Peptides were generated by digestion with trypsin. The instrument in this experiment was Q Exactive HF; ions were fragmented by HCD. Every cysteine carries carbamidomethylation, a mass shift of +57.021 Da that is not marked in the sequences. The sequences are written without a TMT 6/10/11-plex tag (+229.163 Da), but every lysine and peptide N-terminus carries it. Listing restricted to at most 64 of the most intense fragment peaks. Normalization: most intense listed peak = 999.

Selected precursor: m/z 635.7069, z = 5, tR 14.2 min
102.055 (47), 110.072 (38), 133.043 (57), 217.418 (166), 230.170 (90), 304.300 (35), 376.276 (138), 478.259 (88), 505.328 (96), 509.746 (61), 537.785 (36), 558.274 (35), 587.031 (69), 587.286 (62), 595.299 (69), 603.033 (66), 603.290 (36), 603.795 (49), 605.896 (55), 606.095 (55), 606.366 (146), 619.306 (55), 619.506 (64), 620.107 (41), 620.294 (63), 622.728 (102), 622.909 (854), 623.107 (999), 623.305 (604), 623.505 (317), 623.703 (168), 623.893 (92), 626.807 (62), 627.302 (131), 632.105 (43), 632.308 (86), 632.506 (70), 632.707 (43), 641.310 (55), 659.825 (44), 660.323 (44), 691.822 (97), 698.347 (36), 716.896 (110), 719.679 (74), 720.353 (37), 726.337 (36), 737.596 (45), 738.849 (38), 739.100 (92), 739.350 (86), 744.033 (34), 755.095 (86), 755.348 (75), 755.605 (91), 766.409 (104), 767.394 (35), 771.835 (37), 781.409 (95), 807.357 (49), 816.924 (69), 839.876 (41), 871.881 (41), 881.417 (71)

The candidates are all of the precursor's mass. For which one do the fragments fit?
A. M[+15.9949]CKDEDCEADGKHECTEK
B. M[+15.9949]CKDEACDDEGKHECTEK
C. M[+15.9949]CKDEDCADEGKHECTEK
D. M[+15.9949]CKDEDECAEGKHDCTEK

D, M[+15.9949]CKDEDECAEGKHDCTEK. Counting the matched b and y ions gives 9 for A, 3 for B, 5 for C and 16 for D.

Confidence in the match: secure, 99%
Fragment matches:
ion	m/z
y1	376.276
y3	606.366
y4	766.409
y5	881.417
y6++	509.746
y8++	716.896
y8+++	478.259
y9++	781.409
y10++	816.924
y12+++	641.310
b6++	627.302
b7++	691.822
b8++	771.835
b9++	807.357
b10++	871.881
b12+++	719.679
parent-CH4SO^5	622.909
parent-H2O^5	632.105
parent-NH3^5	632.308
Imm-E	102.055
Imm-H	110.072
Imm-C(cam)	133.043
whole tag	230.170
parent-CH4SO^5 M+1	623.107
parent-CH4SO^5 M+2	623.305
parent-CH4SO^5 M+3	623.505
parent-NH3^5 M+1	632.506
parent-NH3^5 M+2	632.707